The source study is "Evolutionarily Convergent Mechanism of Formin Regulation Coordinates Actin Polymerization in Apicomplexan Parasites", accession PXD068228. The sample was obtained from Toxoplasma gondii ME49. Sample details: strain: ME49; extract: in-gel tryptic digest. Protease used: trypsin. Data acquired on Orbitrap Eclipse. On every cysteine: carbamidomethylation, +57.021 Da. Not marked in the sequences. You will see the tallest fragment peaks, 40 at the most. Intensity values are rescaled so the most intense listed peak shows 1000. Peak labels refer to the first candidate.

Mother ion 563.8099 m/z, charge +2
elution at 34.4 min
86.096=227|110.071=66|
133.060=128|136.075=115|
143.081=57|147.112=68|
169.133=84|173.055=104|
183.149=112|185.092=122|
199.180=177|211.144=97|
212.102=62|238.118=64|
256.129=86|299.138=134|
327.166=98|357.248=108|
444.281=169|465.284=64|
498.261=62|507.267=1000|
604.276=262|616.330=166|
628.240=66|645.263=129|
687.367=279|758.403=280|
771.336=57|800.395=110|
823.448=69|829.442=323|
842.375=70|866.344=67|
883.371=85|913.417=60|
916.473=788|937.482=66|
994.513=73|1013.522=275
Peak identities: 86.096 = L/I immonium, 143.081 = AA internal, 147.112 = y1, 173.055 = GD internal, 183.149 = a2, 185.092 = PS internal, 211.144 = b2, 238.118 = PSA-18 internal, 256.129 = PSA internal, 327.166 = PSAA internal, 357.248 = y3, 444.281 = y4, 498.261 = y11-18^2+, 507.267 = y11^2+, 616.330 = y6, 687.367 = y7, 758.403 = y8, 829.442 = y9, 916.473 = y10, 1013.522 = y11
Candidate: IPSAAAGDSPIK (99%)
Modifications: none
Formula: C49H83N13O17
Mass error: +2.0 ppm
Intensity explained: 70%
Bond coverage: 9 of 11
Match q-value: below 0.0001
Source protein: Microneme protein 21 (TGRH88_042550, A0A7J6K0L7)
Species: Toxoplasma gondii